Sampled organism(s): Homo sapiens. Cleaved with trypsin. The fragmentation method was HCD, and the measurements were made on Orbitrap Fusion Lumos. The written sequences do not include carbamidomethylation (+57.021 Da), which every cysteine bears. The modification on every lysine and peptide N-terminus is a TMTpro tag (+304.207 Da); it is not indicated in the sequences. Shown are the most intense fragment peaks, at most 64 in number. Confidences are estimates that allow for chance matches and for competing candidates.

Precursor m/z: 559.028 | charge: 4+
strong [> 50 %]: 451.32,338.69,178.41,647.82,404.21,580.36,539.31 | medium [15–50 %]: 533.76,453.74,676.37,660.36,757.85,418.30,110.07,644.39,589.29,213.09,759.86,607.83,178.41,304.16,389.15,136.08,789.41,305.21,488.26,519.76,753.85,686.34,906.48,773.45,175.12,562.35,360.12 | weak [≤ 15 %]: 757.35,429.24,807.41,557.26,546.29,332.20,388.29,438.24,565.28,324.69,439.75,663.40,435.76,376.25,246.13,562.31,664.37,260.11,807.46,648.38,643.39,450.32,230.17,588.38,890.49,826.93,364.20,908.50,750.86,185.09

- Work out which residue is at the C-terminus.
  Lysine (K)

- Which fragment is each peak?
  451.32 y1 +K, 580.36 y2 +E, 364.20 y3(2+) +M(+15.99), 376.25 b1 +A, 539.31 b2 +Y, 676.37 b3 +H, 338.69 b3(2+), 807.41 b4 +M, 404.21 b4(2+), 906.48 b5 +V, 453.74 b5(2+), 533.76 b6(2+) +C, 647.82 b8(2+) +LD, 753.85 b10(2+) +PD, 562.35 y2-H2O, 663.40 y3-CH4SO, 332.20 y3-CH4SO(2+), 789.41 b4-H2O, 648.38 a3, 185.09 int. DP-CO, 213.09 int. DP, 260.11 int. VC, 360.12 int. PDM(+15.99), 389.15 int. CLD, 110.07 immonium H, 136.08 immonium Y, 305.21 intact tag

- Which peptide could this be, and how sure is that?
    AYHMVCLDPDM(+15.99)EK	firm